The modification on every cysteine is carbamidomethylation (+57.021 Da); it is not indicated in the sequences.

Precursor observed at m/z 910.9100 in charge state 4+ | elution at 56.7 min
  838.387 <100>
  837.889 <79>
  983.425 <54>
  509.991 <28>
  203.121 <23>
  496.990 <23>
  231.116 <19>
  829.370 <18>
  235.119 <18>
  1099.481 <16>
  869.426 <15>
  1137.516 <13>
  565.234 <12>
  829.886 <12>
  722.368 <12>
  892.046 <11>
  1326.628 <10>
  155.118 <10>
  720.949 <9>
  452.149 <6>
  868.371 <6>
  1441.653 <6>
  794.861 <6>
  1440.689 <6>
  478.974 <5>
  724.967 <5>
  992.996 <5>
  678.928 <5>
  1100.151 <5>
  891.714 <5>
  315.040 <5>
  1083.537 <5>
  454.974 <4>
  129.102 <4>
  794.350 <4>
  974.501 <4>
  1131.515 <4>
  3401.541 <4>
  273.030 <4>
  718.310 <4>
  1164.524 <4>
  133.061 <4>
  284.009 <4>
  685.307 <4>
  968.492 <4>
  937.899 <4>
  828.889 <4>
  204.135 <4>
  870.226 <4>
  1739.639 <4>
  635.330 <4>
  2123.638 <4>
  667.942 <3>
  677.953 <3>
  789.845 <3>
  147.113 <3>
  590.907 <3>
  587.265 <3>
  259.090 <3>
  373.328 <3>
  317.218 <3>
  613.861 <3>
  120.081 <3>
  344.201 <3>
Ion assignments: {"y17(2+)": 838.387, "b16(2+)": 983.425, "a2": 203.121, "b2": 231.116, "y17-H2O(2+)": 829.370, "int. PH": 235.119, "y9": 869.426, "y31(3+)": 1137.516, "y8": 722.368, "b23(3+) 13C": 892.046, "y14": 1326.628, "y15": 1441.653, "b23(3+)": 891.714, "y11": 1083.537, "y1-H2O": 129.102, "y22(2+)": 1131.515, "y10": 968.492, "y2": 204.135, "y7": 635.330, "y16(2+)": 789.845, "y1": 147.113, "int. EE": 259.090, "y3": 317.218, "immonium F": 120.081, "b3": 344.201}
Possible peptides:
#1 VMIEEEMKEEMKEDVDPHN(+0.98)GADDVFSSSGSLGK (favoured)
#2 VMIEEEMKEEMKEDVDPHNGADDVFSSSGSLGK with an M+1 precursor (outside chance)
Source protein: MRG/MORF4L-binding protein (MRGBP, Q9NV56)

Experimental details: The sample material stems from Homo sapiens. Digestion enzyme: trypsin. For these spectra the fragmentation method was HCD.